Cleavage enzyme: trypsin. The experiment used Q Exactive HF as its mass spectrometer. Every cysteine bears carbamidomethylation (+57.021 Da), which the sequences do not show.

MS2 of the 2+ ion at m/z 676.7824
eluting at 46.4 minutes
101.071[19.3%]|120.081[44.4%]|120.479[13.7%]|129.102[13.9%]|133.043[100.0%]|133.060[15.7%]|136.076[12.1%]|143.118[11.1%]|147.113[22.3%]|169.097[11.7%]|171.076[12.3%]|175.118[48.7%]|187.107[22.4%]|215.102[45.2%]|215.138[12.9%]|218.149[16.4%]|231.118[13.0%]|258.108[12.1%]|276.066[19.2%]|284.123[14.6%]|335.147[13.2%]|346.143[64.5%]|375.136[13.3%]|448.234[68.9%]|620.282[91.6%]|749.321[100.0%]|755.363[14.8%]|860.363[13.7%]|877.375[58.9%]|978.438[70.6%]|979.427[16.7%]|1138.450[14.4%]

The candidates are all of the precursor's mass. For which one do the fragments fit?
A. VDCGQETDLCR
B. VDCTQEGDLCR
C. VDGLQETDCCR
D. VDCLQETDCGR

Selected: B, VDCTQEGDLCR. Count of matched b and y ions: 7 for A, 10 for B, 4 for C and 5 for D.

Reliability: 99%
Ion assignments:
101.071 imm(Q)
133.043 imm(C(cam))
175.118 y1
187.107 a2
215.102 b2
258.108 int. QE
276.066 int. DC
335.147 y2
375.136 b3
448.234 y3
620.282 y5
749.321 y6
860.363 y7-NH3
877.375 y7
978.438 y8
1138.450 y9